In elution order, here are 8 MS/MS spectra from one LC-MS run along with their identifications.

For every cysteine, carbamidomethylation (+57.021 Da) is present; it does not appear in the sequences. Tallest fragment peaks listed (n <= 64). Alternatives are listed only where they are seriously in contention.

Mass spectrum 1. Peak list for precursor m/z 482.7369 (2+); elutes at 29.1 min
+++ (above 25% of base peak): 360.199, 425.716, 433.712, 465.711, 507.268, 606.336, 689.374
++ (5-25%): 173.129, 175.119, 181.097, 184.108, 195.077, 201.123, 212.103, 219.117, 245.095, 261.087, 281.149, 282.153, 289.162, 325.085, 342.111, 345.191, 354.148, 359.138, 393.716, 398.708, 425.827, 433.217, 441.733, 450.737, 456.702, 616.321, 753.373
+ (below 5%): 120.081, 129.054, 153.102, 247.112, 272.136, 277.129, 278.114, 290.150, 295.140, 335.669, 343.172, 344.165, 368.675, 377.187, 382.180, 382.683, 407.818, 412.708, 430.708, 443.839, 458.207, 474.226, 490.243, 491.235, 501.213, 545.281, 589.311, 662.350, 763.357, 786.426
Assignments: {"y(1)": 175.119, "y(2)": 289.162, "y(3)": 360.199, "y(4)": 507.268, "y(5)": 606.336, "y(6)": 753.373, "y(6)++": 377.187, "y(7)++": 425.716, "b(2)": 212.103, "b(3)": 359.138, "b(4)": 458.207, "y(2)-NH3": 272.136, "y(3)-NH3": 343.172, "y(4)-NH3": 490.243, "y(5)-NH3": 589.311, "y(6)-CH4SO": 689.374, "y(6)-CH4SO++": 345.191, "y(6)-NH3++": 368.675, "y(7)-CH4SO": 786.426, "y(7)-CH4SO++": 393.716, "b(2)-NH3": 195.077, "b(3)-CH4SO": 295.140, "b(3)-NH3": 342.111, "a(2)": 184.108, "p-CH4SO++": 450.737, "p-NH3++": 474.226, "int M(+15.99)V-CO": 219.117, "int PM(+15.99)": 245.095, "int M(+15.99)V": 247.112, "int PM(+15.99)V": 344.165, "int PM(+15.99)VF": 491.235, "F immonium": 120.081}
Possible peptides:
1. NPM(+15.99)VFANR	99%

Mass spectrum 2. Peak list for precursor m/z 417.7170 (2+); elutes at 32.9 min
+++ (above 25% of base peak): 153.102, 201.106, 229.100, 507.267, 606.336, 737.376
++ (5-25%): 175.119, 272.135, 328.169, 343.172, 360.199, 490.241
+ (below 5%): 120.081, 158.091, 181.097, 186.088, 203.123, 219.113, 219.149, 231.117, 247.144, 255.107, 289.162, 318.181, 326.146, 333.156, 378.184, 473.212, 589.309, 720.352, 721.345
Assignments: {"y(1)": 175.119, "y(2)": 289.162, "y(3)": 360.199, "y(4)": 507.267, "y(5)": 606.336, "y(6)": 737.376, "b(2)": 229.100, "b(3)": 328.169, "y(1)-NH3": 158.091, "y(2)-NH3": 272.135, "y(3)-NH3": 343.172, "y(4)-NH3": 490.241, "y(5)-NH3": 589.309, "y(6)-NH3": 720.352, "a(2)": 201.106, "int AN": 186.088, "int MV-CO": 203.123, "int FA": 219.113, "int VF-CO": 219.149, "int MV": 231.117, "int VF": 247.144, "int VFA": 318.181, "int FAN": 333.156, "int MVF": 378.184, "F immonium": 120.081}
Possible peptides:
1. PMVFANR	99%

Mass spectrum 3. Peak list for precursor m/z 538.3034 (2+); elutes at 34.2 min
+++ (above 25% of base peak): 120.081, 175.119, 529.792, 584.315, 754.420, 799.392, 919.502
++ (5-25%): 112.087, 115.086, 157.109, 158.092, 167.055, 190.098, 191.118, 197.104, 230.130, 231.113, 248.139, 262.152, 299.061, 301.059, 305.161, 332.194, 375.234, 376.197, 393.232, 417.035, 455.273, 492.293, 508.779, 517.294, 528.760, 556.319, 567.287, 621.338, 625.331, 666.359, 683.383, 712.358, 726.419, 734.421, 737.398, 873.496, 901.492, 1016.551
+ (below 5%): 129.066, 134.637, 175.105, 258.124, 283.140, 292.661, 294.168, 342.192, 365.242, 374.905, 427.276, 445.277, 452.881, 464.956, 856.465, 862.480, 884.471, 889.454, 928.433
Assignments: {"y(1)": 175.119, "y(4)": 492.293, "y(5)": 621.338, "y(6)": 734.421, "y(7)": 862.480, "y(8)": 919.502, "b(3)": 342.192, "b(4)": 455.273, "b(5)": 584.315, "b(5)++": 292.661, "b(6)": 683.383, "b(7)": 754.420, "b(8)": 901.492, "y(1)-H2O": 157.109, "y(1)-NH3": 158.092, "y(2)-NH3": 305.161, "y(3)-NH3": 376.197, "b(2)-NH3": 197.104, "b(5)-NH3": 567.287, "b(6)-NH3": 666.359, "b(7)-NH3": 737.398, "b(8)-NH3": 884.471, "a(4)": 427.276, "a(5)": 556.319, "a(8)": 873.496, "p-NH3++": 529.792, "R-NH3 immonium": 112.087, "F immonium": 120.081}
Possible peptides:
1. RGQIEVAFR	99%

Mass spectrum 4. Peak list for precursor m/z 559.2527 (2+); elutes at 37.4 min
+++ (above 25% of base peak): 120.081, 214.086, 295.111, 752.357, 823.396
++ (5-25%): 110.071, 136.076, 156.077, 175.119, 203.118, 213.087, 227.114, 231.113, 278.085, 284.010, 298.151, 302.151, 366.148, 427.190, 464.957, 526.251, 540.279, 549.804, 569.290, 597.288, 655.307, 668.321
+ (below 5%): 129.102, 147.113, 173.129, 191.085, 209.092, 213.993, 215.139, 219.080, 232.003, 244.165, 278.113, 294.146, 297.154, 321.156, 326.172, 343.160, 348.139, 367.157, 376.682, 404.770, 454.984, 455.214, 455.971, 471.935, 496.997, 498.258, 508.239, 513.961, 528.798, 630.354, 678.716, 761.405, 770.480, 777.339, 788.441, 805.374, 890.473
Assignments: {"y(1)": 156.077, "y(2)": 227.114, "y(3)": 298.151, "y(4)": 427.190, "y(5)": 540.279, "y(6)": 655.307, "y(7)": 752.357, "y(7)++": 376.682, "y(8)": 823.396, "b(2)": 295.111, "b(3)": 366.148, "b(2)-CH4SO": 231.113, "b(3)-CH4SO": 302.151, "b(3)-H2O": 348.139, "int M(+15.99)A-CO": 191.085, "int PD": 213.087, "int M(+15.99)A": 219.080, "int PDI": 326.172, "int PDIE": 455.214, "int PDIEA": 526.251, "int PDIEAA": 597.288, "H immonium": 110.071, "F immonium": 120.081}
Possible peptides:
1. FM(+15.99)APDIEAAH	99%

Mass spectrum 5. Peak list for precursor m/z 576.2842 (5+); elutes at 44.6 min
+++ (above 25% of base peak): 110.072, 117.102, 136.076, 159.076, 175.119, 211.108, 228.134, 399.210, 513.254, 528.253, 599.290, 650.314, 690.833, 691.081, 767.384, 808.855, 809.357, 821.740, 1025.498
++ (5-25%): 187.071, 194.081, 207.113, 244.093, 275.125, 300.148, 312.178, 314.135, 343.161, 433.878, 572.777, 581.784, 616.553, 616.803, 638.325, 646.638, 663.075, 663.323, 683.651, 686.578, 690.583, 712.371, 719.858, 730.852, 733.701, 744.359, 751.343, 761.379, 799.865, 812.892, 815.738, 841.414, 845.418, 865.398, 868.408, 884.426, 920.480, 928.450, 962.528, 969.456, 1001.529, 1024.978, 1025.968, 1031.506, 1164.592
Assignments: {"y(1)": 175.119, "y(2)": 312.178, "y(3)": 399.210, "y(4)": 528.253, "y(5)": 599.290, "y(5)++": 300.148, "y(6)": 712.371, "y(7)": 841.414, "y(8)": 928.450, "y(9)": 1025.498, "y(9)++": 513.254, "y(10)++": 581.784, "y(11)++": 650.314, "y(11)+++": 433.878, "y(13)++": 751.343, "y(14)++": 808.855, "y(15)++": 865.398, "y(10)-H2O++": 572.777, "int HH": 275.125, "int PSE": 314.135, "H immonium": 110.072, "y(14)++ iso1": 809.357}
Possible peptides:
1. (+42.01)-EVAFRFRSLLDSDHHPSEIAESHR	99%

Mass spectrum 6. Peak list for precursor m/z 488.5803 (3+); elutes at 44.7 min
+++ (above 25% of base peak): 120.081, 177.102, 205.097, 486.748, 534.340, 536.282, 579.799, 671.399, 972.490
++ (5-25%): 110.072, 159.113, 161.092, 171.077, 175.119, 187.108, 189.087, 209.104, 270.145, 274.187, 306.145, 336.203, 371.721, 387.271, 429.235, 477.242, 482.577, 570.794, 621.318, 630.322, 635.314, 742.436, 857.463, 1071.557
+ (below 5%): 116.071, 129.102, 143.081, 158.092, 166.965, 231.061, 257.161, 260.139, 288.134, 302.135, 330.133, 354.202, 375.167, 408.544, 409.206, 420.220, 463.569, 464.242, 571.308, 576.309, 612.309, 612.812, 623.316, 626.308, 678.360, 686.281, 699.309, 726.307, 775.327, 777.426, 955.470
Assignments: {"y(1)": 175.119, "y(2)": 274.187, "y(3)": 387.271, "y(4)": 534.340, "y(5)": 671.399, "y(5)++": 336.203, "y(6)": 742.436, "y(6)++": 371.721, "y(7)": 857.463, "y(7)++": 429.235, "y(8)": 972.490, "y(8)++": 486.748, "y(9)": 1071.557, "y(9)++": 536.282, "y(10)++": 579.799, "y(11)++": 630.322, "b(2)": 205.097, "b(3)": 306.145, "y(1)-NH3": 158.092, "y(2)-NH3": 257.161, "y(8)-NH3": 955.470, "y(10)-H2O++": 570.794, "y(11)-H2O++": 621.318, "b(3)-H2O": 288.134, "b(4)-H2O": 375.167, "b(8)-H2O": 775.327, "a(2)": 177.102, "p-H2O+++": 482.577, "int SV-CO": 159.113, "int TS-CO": 161.092, "int TS-H2O": 171.077, "int SV": 187.108, "int TS": 189.087, "int AH": 209.104, "int DD": 231.061, "int SVD": 302.135, "H immonium": 110.072, "F immonium": 120.081}
Possible peptides:
1. GFTSVDDAHFLVR	99%

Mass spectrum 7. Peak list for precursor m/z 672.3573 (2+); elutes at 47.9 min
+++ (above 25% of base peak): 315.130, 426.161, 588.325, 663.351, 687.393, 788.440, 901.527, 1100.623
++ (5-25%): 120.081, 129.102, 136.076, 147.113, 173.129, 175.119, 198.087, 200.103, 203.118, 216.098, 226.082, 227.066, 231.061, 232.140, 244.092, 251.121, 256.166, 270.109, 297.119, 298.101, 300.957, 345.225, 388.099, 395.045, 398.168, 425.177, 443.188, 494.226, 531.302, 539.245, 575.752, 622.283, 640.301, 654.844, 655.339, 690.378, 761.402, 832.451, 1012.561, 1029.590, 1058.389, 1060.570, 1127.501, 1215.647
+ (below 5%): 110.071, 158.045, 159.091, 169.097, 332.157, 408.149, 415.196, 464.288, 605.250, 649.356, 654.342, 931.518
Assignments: {"y(1)": 175.119, "y(2)": 232.140, "y(3)": 345.225, "y(4)": 531.302, "y(5)": 588.325, "y(6)": 687.393, "y(7)": 788.440, "y(8)": 901.527, "y(9)": 1029.590, "y(10)": 1100.623, "y(11)": 1215.647, "b(2)": 244.092, "b(3)": 315.130, "b(4)": 443.188, "y(9)-NH3": 1012.561, "b(2)-H2O": 226.082, "b(2)-NH3": 227.066, "b(3)-H2O": 297.119, "b(3)-NH3": 298.101, "b(4)-H2O": 425.177, "b(4)-NH3": 426.161, "b(5)-NH3": 539.245, "a(2)": 216.098, "a(4)": 415.196, "p-H2O++": 663.351, "int AQ": 200.103, "W immonium": 159.091}
Possible peptides:
1. QDAQLTVGWLGR	99%

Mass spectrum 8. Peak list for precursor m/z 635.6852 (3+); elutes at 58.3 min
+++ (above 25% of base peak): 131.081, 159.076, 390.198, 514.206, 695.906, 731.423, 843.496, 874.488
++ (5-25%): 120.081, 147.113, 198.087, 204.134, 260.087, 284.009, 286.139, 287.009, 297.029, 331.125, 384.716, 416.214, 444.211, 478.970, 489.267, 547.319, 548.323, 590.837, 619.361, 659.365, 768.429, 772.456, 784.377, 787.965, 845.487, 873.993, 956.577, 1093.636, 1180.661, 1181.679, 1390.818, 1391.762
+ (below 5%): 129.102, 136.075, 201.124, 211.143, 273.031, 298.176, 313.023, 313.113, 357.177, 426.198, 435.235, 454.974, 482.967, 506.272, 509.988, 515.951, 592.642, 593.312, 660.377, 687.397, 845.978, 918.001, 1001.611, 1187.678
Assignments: {"y(1)": 147.113, "y(2)": 204.134, "y(4)": 390.198, "y(5)": 489.267, "y(7)": 659.365, "y(8)": 772.456, "y(9)": 843.496, "y(10)": 956.577, "y(11)": 1093.636, "y(11)++": 547.319, "y(12)": 1180.661, "y(12)++": 590.837, "y(14)": 1390.818, "y(14)++": 695.906, "y(15)++": 731.423, "y(16)++": 787.965, "y(17)++": 845.487, "y(18)++": 873.993, "b(2)": 159.076, "b(4)": 331.125, "b(5)": 444.211, "y(1)-H2O": 129.102, "y(14)-NH3++": 687.397, "b(3)-H2O": 198.087, "b(4)-H2O": 313.113, "b(5)-H2O": 426.198, "a(2)": 131.081, "a(5)": 416.214, "int LS": 201.124, "int PL": 211.143, "int SGD": 260.087, "int GDL": 286.139, "int PLS": 298.176, "int GDLA": 357.177, "int PLSH": 435.235, "int PLSHLA": 619.361, "y(18)++ iso1": 874.488}
Possible peptides:
1. ASGDLAPLSHLALGLVGEGK	99%

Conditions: Species of origin: Homo sapiens. Fragmented by HCD.